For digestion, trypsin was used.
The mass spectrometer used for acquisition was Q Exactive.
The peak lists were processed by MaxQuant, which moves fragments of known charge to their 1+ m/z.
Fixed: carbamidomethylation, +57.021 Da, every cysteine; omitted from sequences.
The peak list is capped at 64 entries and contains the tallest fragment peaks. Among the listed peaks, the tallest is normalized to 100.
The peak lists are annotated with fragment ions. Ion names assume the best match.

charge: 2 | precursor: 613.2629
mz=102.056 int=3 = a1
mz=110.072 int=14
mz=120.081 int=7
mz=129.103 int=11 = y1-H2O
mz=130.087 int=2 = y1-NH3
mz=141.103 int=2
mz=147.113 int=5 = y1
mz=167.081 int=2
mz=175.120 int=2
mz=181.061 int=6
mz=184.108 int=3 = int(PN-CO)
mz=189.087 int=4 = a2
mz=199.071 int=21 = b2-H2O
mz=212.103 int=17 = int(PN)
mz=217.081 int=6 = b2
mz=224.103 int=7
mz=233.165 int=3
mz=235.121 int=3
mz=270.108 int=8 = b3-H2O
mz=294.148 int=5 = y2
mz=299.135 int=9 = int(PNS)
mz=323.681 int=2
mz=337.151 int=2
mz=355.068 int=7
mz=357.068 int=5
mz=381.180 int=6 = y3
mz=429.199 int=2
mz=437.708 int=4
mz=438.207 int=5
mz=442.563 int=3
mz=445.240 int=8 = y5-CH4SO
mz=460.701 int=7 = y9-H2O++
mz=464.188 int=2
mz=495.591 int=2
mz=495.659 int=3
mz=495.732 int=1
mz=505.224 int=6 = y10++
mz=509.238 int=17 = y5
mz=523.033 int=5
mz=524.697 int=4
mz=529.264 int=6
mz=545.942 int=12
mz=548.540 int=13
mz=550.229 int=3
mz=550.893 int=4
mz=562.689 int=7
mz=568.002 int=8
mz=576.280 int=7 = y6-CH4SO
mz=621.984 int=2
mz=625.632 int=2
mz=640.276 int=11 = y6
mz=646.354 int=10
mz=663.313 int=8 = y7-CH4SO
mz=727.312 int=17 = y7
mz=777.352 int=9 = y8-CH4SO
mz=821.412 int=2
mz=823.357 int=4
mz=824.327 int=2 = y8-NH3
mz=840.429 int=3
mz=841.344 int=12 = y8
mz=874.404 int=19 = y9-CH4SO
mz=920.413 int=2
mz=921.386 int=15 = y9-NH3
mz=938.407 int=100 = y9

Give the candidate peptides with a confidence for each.
ESAPNSMGASM[Oxidation]K
Match confidence: 99%

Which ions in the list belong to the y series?
y1, y2, y3, y5, y6, y7, y8, y9 and y10.

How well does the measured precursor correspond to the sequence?
We calculate m/z 613.2630, so the error is -0.2 ppm.

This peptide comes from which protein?
60S ribosomal protein L12, putative (Tb09.211.4550, Q38D53), residues 170 to 181; number of other genes with the same peptide: 1.